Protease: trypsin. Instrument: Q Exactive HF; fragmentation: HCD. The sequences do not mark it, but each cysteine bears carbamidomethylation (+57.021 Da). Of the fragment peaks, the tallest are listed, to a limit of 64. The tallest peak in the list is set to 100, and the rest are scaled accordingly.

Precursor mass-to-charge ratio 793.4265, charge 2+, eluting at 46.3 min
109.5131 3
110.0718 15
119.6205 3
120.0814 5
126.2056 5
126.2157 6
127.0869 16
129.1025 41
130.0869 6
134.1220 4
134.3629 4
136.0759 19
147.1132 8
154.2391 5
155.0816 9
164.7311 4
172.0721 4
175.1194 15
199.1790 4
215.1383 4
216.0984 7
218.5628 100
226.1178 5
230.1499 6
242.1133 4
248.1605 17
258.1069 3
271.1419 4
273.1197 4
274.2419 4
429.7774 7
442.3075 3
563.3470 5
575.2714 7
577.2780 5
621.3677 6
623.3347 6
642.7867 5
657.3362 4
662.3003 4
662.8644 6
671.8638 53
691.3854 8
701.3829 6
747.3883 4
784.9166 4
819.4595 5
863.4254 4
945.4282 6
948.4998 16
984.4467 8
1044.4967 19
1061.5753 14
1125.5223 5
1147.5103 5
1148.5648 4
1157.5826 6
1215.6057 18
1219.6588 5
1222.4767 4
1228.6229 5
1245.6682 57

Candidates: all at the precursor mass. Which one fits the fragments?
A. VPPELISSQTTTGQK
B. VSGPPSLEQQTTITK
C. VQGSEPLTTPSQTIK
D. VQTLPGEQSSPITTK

(B)

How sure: very high
Assignments: y1 = 147.1132; y2 = 248.1605; y5 = 563.3470; y6 = 691.3854; y7 = 819.4595; y8 = 948.4998; y9 = 1061.5753; y11 = 1245.6682; y11²⁺ = 623.3347; y12²⁺ = 671.8638; y1-H2O = 129.1025; y1-NH3 = 130.0869; y2-H2O = 230.1499; y11-NH3 = 1228.6229; y12-H2O²⁺ = 662.8644; b3-H2O = 226.1178; p-NH3²⁺ = 784.9166; int SGP = 242.1133